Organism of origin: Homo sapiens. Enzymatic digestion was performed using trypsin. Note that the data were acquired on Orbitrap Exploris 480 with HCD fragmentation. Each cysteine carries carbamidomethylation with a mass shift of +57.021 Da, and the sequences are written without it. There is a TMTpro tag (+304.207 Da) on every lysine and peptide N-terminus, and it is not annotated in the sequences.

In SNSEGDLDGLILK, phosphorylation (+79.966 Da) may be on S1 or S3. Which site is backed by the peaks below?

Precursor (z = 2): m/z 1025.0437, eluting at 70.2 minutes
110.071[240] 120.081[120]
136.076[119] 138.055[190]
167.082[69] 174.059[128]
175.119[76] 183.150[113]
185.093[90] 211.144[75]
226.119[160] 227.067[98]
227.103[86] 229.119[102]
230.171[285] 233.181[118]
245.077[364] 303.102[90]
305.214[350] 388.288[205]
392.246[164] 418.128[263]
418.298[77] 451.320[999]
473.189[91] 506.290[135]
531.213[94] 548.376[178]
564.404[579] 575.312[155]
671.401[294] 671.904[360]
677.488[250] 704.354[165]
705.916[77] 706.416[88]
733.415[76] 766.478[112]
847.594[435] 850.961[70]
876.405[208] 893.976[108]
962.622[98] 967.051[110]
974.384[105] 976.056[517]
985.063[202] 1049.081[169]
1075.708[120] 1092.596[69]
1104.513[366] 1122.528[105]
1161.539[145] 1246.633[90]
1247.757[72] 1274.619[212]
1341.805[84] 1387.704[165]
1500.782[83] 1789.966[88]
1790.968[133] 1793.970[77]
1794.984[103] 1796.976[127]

The site is S3, that is, SNS(+79.97)EGDLDGLILK. The signal assigned to b1 at 392.246 and b2 at 506.290 is compatible with S3 and not with S1.

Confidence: firm
Fragment ions: 229.119 int(DL), 305.214 tag ion, 392.246 b1, 451.320 y1, 506.290 b2, 564.404 y2, 575.312 b3-H3PO4, 677.488 y3, 704.354 b4-H3PO4, 847.594 y5, 876.405 b6-H3PO4, 962.622 y6, 974.384 b6, 976.056 precursor-H3PO4++, 1075.708 y7, 1104.513 b8-H3PO4, 1161.539 b9-H3PO4, 1247.757 y9, 1274.619 b10-H3PO4, 1387.704 b11-H3PO4, 1500.782 b12-H3PO4